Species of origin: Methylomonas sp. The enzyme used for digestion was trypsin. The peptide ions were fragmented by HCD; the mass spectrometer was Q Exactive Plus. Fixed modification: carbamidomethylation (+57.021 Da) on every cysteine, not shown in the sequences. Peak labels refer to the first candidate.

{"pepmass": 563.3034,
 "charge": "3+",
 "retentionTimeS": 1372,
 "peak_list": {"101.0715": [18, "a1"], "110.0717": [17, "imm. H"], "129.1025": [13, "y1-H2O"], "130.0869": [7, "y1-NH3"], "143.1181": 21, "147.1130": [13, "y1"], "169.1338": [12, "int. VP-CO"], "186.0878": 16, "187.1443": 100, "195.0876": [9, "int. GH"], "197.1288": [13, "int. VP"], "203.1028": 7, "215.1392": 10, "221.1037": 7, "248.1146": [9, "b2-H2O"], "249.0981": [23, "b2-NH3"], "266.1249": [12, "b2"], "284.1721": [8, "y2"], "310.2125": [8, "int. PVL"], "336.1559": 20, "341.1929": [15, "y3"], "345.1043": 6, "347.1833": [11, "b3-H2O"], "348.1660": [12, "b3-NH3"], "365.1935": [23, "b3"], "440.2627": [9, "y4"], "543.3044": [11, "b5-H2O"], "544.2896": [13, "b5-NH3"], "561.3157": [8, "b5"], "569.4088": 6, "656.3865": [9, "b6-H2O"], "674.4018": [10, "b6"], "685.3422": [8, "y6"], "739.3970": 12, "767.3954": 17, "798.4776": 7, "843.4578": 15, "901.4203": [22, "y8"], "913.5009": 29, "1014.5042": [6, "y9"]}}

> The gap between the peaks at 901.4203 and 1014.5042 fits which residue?
Gap 113.0839: leucine or isoleucine (L/I), residue mass 113.0841.

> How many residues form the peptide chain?
Residue count: 15.

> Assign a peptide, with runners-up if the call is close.
QHVPVLISENMVGHK (confidence 99%)

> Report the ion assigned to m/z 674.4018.
That peak, m/z 674.4018, is b6: the first 6 residues (QHVPVL), charge 1+.

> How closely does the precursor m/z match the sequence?
We calculate m/z 563.3031, so the error is +0.5 ppm.